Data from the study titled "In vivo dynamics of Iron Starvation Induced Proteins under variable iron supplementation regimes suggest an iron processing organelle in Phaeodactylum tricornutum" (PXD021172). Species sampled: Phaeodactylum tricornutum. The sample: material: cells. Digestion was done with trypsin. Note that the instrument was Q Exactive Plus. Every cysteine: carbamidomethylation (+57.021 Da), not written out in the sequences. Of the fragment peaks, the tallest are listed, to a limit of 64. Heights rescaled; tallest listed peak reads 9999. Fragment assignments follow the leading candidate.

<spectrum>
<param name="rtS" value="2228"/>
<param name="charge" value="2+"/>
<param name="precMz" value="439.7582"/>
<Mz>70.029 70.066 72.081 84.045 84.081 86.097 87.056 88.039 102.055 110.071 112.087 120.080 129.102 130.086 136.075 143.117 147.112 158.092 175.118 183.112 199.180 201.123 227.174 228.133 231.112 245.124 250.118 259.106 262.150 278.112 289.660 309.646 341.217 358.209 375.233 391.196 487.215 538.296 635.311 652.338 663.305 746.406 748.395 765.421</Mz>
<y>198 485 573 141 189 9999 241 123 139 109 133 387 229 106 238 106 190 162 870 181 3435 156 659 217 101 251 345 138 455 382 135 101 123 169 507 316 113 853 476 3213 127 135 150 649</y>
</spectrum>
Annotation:
m/z 175.118: y1+
m/z 262.150: y2+
m/z 375.233: y3+
m/z 538.296: y4+
m/z 652.338: y5+
m/z 765.421: y6+
m/z 227.174: b2+
m/z 341.217: b3+
m/z 158.092: y1-NH3+
m/z 245.124: y2-NH3+
m/z 358.209: y3-NH3+
m/z 635.311: y5-NH3+
m/z 748.395: y6-NH3+
m/z 199.180: a2+
m/z 183.112: internal LS-H2O
m/z 201.123: internal LS
m/z 228.133: internal LN
m/z 250.118: internal NY-CO
m/z 278.112: internal NY
m/z 391.196: internal LNY
m/z 86.097: imm L/I
m/z 87.056: imm N
m/z 112.087: imm R-NH3
m/z 136.075: imm Y
Match: LLNYLSR (70%) or LINYISR (30%)
I/L variants: identical fragment masses.
Observed mass: 877.502 Da